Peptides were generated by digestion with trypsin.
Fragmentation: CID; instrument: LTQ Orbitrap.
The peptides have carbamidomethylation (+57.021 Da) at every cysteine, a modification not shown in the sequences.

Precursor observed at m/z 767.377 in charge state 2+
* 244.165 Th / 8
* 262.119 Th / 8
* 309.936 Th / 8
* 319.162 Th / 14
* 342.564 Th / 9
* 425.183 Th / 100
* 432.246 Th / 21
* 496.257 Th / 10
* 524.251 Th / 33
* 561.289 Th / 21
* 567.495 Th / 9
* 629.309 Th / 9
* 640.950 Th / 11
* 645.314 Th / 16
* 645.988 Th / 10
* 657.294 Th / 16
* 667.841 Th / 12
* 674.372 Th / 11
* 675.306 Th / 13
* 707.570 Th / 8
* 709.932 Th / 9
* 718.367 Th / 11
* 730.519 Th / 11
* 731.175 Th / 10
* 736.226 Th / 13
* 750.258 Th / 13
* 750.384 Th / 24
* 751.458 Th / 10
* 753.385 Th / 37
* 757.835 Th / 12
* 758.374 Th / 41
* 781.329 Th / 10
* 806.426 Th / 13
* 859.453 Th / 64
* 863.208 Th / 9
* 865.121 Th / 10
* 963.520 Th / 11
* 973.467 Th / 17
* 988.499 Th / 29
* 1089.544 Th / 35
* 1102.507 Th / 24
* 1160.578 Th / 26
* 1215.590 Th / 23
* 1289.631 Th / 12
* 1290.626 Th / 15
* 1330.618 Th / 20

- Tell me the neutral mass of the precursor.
  That works out to 1532.739 Da: (m/z − 1.00728) × 2.

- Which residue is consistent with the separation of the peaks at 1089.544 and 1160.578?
  With a residue mass of 71.037, alanine (A) matches the gap of 71.034.

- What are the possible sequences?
  MIEATEGQIEIDGK
Confidence: secure

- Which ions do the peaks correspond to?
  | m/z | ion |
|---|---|
| 319.162 | y(3) |
| 432.246 | y(4) |
| 561.289 | y(5) |
| 645.314 | y(12)++ |
| 657.294 | b(6)-H2O |
| 674.372 | y(6) |
| 675.306 | b(6) |
| 758.374 | parent-H2O++ |
| 859.453 | y(8) |
| 973.467 | b(9) |
| 988.499 | y(9) |
| 1089.544 | y(10) |
| 1102.507 | b(10) |
| 1160.578 | y(11) |
| 1215.590 | b(11) |
| 1289.631 | y(12) |
| 1290.626 | y(12) iso1 |
| 1330.618 | b(12) |

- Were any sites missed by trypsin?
  There are none.

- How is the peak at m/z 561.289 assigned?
  m/z 561.289, ion y(5), the last 5 residues (EIDGK), charge 1+.